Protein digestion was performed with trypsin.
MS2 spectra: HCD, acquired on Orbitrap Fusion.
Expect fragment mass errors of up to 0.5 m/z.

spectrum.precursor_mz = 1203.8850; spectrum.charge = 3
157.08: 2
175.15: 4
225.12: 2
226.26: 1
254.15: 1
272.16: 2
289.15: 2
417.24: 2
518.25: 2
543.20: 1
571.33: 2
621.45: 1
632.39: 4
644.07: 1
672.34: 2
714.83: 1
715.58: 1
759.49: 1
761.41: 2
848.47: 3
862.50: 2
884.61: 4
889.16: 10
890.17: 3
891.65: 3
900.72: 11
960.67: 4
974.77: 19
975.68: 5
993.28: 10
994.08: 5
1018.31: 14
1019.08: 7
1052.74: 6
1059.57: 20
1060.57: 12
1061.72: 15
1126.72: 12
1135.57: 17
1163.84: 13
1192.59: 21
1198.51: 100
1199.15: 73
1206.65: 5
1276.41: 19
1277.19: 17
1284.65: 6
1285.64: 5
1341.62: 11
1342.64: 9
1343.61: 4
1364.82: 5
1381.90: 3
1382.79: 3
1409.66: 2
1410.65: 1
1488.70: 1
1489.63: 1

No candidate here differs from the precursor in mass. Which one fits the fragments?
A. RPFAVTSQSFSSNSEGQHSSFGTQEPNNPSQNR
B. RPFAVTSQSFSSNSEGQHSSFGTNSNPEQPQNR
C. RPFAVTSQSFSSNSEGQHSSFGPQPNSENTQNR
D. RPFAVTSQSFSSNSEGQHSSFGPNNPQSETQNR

Option C, RPFAVTSQSFSSNSEGQHSSFGPQPNSENTQNR. Counting the matched b and y ions gives 19 for A, 17 for B, 25 for C and 19 for D.

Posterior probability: 99%
What each peak is: y1-H2O (157.08), y1 (175.15), y2 (289.15), y5 (632.39), b7 (759.49), y6 (761.41), y7 (848.47), y16-H2O++ (891.65), y16++ (900.72), b18++ or b9 (974.77), y18++ (993.28), b19++ (1018.31), b20-H2O++ (1052.74), y9 (1059.57), y9 M+1 (1060.57), b20++ (1061.72), b22++ (1163.84), y22-H2O++ (1192.59), b24++ (1276.41), y11 (1284.65), y11 M+1 (1285.64), y12 (1341.62), y12 M+1 (1342.64), b26++ (1381.90)